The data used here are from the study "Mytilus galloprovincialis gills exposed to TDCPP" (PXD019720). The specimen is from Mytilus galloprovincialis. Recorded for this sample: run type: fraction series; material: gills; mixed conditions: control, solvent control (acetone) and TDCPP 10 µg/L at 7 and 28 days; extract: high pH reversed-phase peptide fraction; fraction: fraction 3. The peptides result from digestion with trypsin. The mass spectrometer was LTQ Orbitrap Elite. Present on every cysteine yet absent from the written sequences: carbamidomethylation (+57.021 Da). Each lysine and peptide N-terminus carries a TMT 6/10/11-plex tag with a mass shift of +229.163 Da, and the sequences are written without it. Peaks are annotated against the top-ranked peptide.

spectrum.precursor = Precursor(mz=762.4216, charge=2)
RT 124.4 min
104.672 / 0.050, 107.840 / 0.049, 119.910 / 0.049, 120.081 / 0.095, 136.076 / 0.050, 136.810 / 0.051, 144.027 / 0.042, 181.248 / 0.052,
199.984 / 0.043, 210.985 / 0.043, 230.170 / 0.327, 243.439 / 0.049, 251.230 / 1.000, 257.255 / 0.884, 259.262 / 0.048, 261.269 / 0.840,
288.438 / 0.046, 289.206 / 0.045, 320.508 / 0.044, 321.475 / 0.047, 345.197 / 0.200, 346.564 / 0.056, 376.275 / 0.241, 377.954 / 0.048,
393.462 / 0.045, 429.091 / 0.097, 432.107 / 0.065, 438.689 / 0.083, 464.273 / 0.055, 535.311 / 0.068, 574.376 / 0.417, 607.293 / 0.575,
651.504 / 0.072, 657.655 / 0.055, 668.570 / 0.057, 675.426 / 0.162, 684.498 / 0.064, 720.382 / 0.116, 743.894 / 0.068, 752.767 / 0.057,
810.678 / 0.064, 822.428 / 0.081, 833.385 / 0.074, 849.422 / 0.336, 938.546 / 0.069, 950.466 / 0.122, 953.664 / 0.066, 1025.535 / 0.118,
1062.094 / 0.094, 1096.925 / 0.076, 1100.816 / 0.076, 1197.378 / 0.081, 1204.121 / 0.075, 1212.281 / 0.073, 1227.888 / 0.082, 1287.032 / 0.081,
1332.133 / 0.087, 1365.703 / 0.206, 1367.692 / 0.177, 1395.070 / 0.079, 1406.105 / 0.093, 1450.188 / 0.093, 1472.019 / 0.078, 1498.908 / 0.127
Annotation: 376.28 y1, 574.38 y3, 675.43 y4, 345.20 b1, 607.29 b3, 720.38 b4, 849.42 b5, 950.47 b6, 464.27 a2, 120.08 immonium F, 230.17 tag ion
Putative peptide: DFDIETPTK (0.99)
Modified residues: only the fixed ones
Formula: C63[13C]8H112N12[15N]2O22
Theoretical neutral mass: 1522.8285 Da
Matched intensity: 30%
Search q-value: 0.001
Protein match: 5'-nucleotidase (MGAL_10B076097, A0A8B6C013)
Measured neutral mass: 1522.829 Da
Stretches of unproven order: F2-D3, P7-T8